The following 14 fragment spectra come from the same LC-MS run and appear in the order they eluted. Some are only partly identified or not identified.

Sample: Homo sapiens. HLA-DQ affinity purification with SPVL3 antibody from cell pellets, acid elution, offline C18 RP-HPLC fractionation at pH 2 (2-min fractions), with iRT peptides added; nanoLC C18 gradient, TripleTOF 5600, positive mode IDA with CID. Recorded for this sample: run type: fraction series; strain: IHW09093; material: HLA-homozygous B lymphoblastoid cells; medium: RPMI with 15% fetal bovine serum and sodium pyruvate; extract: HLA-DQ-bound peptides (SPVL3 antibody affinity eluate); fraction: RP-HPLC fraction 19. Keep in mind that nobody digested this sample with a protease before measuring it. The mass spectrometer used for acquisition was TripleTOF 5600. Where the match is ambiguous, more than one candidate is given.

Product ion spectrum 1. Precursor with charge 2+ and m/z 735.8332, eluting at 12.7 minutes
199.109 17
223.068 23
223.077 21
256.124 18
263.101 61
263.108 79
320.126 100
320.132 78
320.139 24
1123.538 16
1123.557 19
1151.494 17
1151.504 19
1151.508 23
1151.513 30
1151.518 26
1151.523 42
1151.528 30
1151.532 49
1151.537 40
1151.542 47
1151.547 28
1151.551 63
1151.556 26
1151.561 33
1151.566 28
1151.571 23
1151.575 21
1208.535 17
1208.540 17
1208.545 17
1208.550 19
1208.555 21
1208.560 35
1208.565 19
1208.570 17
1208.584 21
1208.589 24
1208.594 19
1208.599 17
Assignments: y2 +M(+15.99)G = 223.077 | y3 +P = 320.126 | b11 = 1151.532 | a11 = 1123.538
Proposed peptide: GSFTVRTDTGEPM(+15.99)G [0.60]

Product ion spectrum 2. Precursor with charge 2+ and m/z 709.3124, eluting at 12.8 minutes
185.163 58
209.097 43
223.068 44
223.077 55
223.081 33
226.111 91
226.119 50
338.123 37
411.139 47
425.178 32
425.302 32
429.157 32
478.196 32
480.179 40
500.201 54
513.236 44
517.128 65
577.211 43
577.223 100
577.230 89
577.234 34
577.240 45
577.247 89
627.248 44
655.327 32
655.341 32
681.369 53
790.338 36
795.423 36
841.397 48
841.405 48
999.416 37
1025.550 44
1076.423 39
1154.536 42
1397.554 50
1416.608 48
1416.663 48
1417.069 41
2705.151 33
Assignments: y2 +M(+15.99)G = 223.077 | y4 +QE = 480.179 | y5 +P = 577.230 | y10 = 1076.423 | b6 = 655.327 | b8 +DA = 841.397 | y5-CH4SO = 513.236 | a2 = 185.163
Proposed peptide: VIEPDTDAPQEM(+15.99)G [0.90]
Mods: oxidation on M12
Mass error: +1.7 ppm
Residues the ladder does not order: V1-E3, P4-T6, D7-A8, Q10-E11, M12-G13

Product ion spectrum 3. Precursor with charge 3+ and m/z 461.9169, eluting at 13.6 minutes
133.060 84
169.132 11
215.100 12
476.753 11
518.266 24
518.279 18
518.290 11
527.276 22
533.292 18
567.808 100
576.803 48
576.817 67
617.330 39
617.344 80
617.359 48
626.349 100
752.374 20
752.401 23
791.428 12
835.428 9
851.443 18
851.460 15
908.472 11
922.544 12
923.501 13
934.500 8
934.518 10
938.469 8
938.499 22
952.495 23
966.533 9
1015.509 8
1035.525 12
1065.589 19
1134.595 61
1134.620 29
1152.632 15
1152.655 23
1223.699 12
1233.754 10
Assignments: y1 +N = 133.060 | y5 = 533.292 | b7 = 851.460 | b8 +T = 952.495 | b8++ = 476.753 | b9 +I = 1065.589 | b10 +S = 1152.632 | b10++ = 576.817 | b11++ +V = 626.349 | y2-NH3 = 215.100 | b8-H2O = 934.500 | b10-H2O = 1134.595 | b10-H2O++ = 567.808 | b11-H2O++ = 617.344 | a2 = 169.132
Proposed peptide: VPFHRVDTISVN [0.90]
Mods: none
Mass error: -1.3 ppm
Residues the ladder does not order: V1-D7

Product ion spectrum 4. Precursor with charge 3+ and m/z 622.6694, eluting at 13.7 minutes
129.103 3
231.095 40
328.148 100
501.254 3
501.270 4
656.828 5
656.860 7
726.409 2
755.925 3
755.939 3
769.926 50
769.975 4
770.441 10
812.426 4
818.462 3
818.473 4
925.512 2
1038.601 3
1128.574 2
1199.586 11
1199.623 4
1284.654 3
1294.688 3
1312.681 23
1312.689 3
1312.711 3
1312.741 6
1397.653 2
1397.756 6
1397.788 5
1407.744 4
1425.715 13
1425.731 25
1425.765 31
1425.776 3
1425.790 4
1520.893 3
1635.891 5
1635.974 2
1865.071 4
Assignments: y2 +PD = 231.095 | y3 +P = 328.148 | b2++ +KK = 129.103 | b4 +DE = 501.270 | b6 +PK = 726.409 | b10 = 1128.574 | b11 +A = 1199.586 | b12 +L = 1312.681 | b12++ = 656.828 | b13 +I = 1425.765 | b14++ +I = 769.926 | b15 +P = 1635.891 | b15++ = 818.462 | b12-H2O = 1294.688 | b13-H2O = 1407.744 | a13 = 1397.756 | b14++ iso1 = 770.441
Proposed peptide: KKDEPKSGEEALIIPPD [0.99]
Mods: none
Mass error: +4.4 ppm
Protein match: Integral membrane protein 2B (ITM2B, Q9Y287)
Residues the ladder does not order: D3-E4, P5-K6, S7-E10, P16-D17

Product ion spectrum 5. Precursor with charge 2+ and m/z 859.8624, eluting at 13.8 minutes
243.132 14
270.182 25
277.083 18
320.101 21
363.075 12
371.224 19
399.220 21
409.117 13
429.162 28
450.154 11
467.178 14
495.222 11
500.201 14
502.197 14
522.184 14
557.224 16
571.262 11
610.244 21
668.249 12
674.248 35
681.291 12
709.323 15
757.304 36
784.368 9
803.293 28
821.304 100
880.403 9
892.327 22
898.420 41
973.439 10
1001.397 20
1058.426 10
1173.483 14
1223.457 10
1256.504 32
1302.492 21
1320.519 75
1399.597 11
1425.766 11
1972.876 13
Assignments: y3 +GDE = 320.101 | y7 = 821.304 | y8 +A = 892.327 | y11 +DTD = 1223.457 | y12 +P = 1320.519 | b3 +GVI = 270.182 | b4 +E = 399.220 | b9 = 898.420 | b13 = 1399.597 | y7-CH4SO = 757.304 | y7-H2O = 803.293 | y12-CH4SO = 1256.504 | y12-H2O = 1302.492 | b9-H2O = 880.403 | a4 = 371.224 | internal IE = 243.132 | internal EM(+15.99) = 277.083 | internal PDTD = 429.162 | internal PDTDA = 500.201 | internal PQEM(+15.99) = 502.197 | internal PQEM(+15.99)GD = 674.248
Proposed peptide: GVIEPDTDAPQEM(+15.99)GDE [0.90]
Mods: oxidation on M13
Mass error: +6.6 ppm
Residues the ladder does not order: G1-I3, D6-D8, P10-M13, G14-E16

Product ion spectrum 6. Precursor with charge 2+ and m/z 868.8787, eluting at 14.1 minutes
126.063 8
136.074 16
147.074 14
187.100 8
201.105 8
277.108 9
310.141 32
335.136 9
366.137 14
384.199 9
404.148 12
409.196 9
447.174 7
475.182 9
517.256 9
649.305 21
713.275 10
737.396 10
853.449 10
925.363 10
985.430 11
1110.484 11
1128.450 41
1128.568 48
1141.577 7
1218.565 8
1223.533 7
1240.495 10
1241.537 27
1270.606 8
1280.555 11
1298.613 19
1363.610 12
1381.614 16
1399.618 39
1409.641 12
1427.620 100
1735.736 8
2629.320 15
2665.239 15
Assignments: y1 +Q = 147.074 | y2 +Y = 310.141 | y8 = 925.363 | b5 = 649.305 | b9 = 1128.450 | b10 +L = 1241.537 | b11 +G = 1298.613 | b12 +E = 1427.620 | b3-H2O = 404.148 | b4-H2O = 475.182 | b9-H2O = 1110.484 | b10-H2O = 1223.533 | b11-H2O = 1280.555 | b12-H2O = 1409.641 | a12 = 1399.618 | imm(Y) = 136.074
Proposed peptide: EEYARYNSDLGEYQ [0.99]
Mods: none
Mass error: +5.9 ppm
Protein match: HLA class II histocompatibility antigen, DR beta 4 chain (HLA-DRB4, P13762)
Residues the ladder does not order: E1-R5, N7-D9

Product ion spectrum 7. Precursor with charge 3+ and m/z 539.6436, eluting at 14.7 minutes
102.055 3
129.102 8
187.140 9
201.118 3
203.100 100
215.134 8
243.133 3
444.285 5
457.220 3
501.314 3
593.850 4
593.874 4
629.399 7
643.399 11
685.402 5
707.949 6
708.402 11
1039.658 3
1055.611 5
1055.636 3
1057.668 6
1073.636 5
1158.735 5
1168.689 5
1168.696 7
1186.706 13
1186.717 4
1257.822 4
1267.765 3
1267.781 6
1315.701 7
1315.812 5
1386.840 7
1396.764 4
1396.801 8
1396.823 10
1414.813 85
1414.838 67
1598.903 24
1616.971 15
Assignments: y2 +PS = 203.100 | b4 = 444.285 | b5 +G = 501.314 | b6 +K = 629.399 | b10 = 1057.668 | b11 +E = 1186.706 | b11++ = 593.850 | b12++ +V = 643.399 | b13 +E = 1414.813 | y13-H2O++ = 685.402 | b10-H2O = 1039.658 | b11-H2O = 1168.696 | b12-H2O = 1267.765 | b13-H2O = 1396.801 | a13 = 1386.840 | internal LE = 243.133 | imm(E) = 102.055
Proposed peptide: KTLTGKTITLEVEPS [0.99]
Mods: none
Mass error: +3.5 ppm
Residues the ladder does not order: K1-T4, T7-L10, P14-S15

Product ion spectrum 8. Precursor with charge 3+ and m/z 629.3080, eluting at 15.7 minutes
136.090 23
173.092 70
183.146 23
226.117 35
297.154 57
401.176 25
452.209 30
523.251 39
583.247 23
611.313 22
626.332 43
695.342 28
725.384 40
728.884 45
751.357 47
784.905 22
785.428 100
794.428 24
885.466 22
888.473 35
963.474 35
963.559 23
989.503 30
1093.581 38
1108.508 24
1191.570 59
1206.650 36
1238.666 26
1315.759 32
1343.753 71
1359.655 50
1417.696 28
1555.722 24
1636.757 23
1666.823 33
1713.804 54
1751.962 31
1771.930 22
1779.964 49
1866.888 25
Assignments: y2 +PG = 173.092 | y7 = 695.342 | b9 = 963.474 | b11 +PM = 1191.570 | b13 +PE = 1417.696 | b16 +PQA = 1713.804 | y3-H2O = 226.117 | y5-NH3 = 452.209 | y15-NH3 = 1555.722 | internal PQA = 297.154 | internal PEPQA = 523.251
Proposed peptide: SPEKYVTSAPMPEPQAPG [0.60]

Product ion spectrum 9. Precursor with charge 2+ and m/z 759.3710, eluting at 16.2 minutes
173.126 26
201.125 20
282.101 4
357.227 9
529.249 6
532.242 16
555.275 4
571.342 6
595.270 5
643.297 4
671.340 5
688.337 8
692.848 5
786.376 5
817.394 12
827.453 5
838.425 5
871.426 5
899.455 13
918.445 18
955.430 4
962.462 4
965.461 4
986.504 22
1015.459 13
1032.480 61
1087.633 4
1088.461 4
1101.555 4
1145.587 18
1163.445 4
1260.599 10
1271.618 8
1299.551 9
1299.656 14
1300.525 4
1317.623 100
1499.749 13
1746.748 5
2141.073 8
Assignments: y5 = 532.242 | y6 +R = 688.337 | y7 +E = 817.394 | y8 +T = 918.445 | y9 +N = 1032.480 | y10 +I = 1145.587 | y11 +D = 1260.599 | y12 +G = 1317.623 | b2 +TV = 201.125 | b9 = 986.504 | b12 +PGM = 1271.618 | b13++ +L = 692.848 | y6-NH3 = 671.340 | y9-NH3 = 1015.459 | a2 = 173.126
Proposed peptide: TVGDINTERPGMLD [0.99]
Mods: none
Mass error: +5.5 ppm
Protein match: Acyl-CoA-binding protein (DBI, P07108)
Residues the ladder does not order: T1-V2, P10-M12

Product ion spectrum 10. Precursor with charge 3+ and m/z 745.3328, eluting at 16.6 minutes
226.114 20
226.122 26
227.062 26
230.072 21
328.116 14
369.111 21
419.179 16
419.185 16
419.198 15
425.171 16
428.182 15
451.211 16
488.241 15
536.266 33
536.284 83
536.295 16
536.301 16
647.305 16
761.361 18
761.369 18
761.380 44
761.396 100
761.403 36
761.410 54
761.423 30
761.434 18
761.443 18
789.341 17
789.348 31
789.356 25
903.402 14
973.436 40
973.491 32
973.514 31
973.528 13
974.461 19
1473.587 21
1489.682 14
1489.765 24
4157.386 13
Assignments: y4 = 536.284 | y6 +PQ = 761.396 | y8 +PD = 973.491 | b5 = 428.182 | b8 +FDV = 789.341 | b9 +N = 903.402 | b14 = 1473.587 | y5-NH3 = 647.305 | a8 = 761.361 | internal PGA = 226.122 | internal DPD = 328.116 | internal DPDP = 425.171
Proposed peptide: DPGASFDVNDQDPDPQPRYT [0.90]
Mods: none
Mass error: +9.2 ppm
Protein match: Furin (FURIN, P09958)
Residues the ladder does not order: D1-S5, F6-V8, D10-D12, P13-D14, P15-Q16, P17-T20

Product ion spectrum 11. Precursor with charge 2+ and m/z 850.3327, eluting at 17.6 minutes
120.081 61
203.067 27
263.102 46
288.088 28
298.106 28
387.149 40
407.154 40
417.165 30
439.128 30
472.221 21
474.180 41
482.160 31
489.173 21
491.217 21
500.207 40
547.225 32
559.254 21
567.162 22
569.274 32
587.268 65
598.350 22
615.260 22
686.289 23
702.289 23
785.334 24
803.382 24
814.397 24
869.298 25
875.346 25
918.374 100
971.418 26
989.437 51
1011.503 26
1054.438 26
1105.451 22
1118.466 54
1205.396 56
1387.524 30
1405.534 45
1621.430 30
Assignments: b5 = 474.180 | b6 +L = 587.268 | b7 +D = 702.289 | b9 +TD = 918.374 | b10 +A = 989.437 | b11 +E = 1118.466 | b14 +GDD = 1405.534 | b6-H2O = 569.274 | b8-H2O = 785.334 | b10-H2O = 971.418 | b14-H2O = 1387.524 | internal SD = 203.067 | internal DF = 263.102 | internal GDD = 288.088 | internal PSSD = 387.149 | internal TDAE = 417.165 | internal PSSDLD = 615.260 | imm(F) = 120.081
Proposed peptide: SPSSDLDTDAEGDDFE [0.90]
Mods: none
Mass error: +7.5 ppm
Protein match: Reticulophagy regulator 3 (RETREG3, Q86VR2)
Residues the ladder does not order: S1-D5, T8-D9, G12-D14, F15-E16

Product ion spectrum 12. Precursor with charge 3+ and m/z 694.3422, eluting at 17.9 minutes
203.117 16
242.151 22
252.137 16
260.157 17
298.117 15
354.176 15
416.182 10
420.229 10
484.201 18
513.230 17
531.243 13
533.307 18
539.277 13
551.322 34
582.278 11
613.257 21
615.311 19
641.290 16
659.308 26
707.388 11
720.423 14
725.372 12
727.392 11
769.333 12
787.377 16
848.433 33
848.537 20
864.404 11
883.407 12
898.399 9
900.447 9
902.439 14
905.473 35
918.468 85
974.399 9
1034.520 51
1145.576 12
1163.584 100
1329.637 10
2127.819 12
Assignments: y2 +QL = 260.157 | y9 = 918.468 | b6 = 551.322 | b9 +PAE = 848.433 | b10 +G = 905.473 | b11 +E = 1034.520 | b12 +E = 1163.584 | y2-H2O = 242.151 | y6-H2O = 615.311 | y9-H2O = 900.447 | b6-H2O = 533.307 | b12-H2O = 1145.576 | b14-H2O = 1329.637 | internal PAEGE = 484.201 | internal PSTSGT = 531.243 | internal PAEGEE = 613.257
Proposed peptide: LPAPATPAEGEEPSTSGTQQL [0.90]
Mods: none
Mass error: +4.2 ppm
Protein match: NEDD4-like E3 ubiquitin-protein ligase WWP2 (WWP2, O00308)
Residues the ladder does not order: L1-T6, P7-E9, P13-Q19, Q20-L21

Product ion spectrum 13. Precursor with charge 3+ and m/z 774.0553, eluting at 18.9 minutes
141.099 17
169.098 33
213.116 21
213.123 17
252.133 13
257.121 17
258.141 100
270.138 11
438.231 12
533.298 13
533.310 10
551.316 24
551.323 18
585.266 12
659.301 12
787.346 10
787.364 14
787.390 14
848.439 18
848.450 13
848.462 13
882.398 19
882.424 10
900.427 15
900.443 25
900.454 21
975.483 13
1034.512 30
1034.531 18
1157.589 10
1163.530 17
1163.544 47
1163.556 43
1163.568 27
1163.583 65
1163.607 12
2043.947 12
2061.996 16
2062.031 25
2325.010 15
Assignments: y3 +PAA = 258.141 | y12 = 1157.589 | b6 = 551.316 | b9 +PAE = 848.450 | b11 +GE = 1034.512 | b12 +E = 1163.556 | b6-H2O = 533.310 | internal PAPAT = 438.231
Proposed peptide: LPAPATPAEGEEPSTSGTQQLPAA [0.60]

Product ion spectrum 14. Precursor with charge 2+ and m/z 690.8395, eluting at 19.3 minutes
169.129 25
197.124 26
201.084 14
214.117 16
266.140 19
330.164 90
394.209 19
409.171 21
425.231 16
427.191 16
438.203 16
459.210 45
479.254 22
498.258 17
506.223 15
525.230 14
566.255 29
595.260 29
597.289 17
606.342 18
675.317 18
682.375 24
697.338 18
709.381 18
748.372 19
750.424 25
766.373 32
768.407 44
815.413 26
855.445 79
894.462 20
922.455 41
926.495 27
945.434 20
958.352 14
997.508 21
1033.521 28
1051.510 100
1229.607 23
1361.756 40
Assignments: y3 +PVD = 330.164 | y4 +E = 459.210 | y8 = 815.413 | b5 = 438.203 | b6 +Q = 566.255 | b8 +SL = 766.373 | b10 +GV = 922.455 | b11 +E = 1051.510 | y6-H2O = 597.289 | y10-NH3 = 997.508 | b8-H2O = 748.372 | b11-H2O = 1033.521 | b13-H2O = 1229.607 | a10 = 894.462 | internal PV = 197.124 | internal PPAQ = 394.209
Proposed peptide: DGPPAQSLGVEPVD [0.90]
Mods: none
Mass error: +5.5 ppm
Residues the ladder does not order: D1-A5, S7-L8, G9-V10, P12-D14